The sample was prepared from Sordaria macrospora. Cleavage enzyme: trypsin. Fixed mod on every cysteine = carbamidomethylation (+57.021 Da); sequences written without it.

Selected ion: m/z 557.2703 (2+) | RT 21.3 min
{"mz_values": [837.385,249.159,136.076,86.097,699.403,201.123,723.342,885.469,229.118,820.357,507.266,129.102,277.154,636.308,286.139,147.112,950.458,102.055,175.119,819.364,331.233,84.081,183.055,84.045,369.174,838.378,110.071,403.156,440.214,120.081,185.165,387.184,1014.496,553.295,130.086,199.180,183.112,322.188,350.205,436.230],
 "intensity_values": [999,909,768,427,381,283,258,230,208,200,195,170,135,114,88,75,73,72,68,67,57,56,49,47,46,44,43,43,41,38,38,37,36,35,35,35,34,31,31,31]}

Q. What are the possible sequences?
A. YINSEANFR (confidence 99%)

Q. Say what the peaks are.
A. 837.385 [y7], 249.159 [a2], 136.076 [imm. Y], 86.097 [imm. L/I], 723.342 [y6], 820.357 [y7-NH3], 507.266 [y4], 277.154 [b2], 636.308 [y5], 102.055 [imm. E], 175.119 [y1], 84.045 [imm. E-H2O], 120.081 [imm. F], 322.188 [y2], 436.230 [y3]

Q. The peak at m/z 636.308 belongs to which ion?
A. Peak at m/z 636.308, assigned y5: the last 5 residues (EANFR), charge 1+.

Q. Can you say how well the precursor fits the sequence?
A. m/z (calc) = 557.2698; error = +0.9 ppm.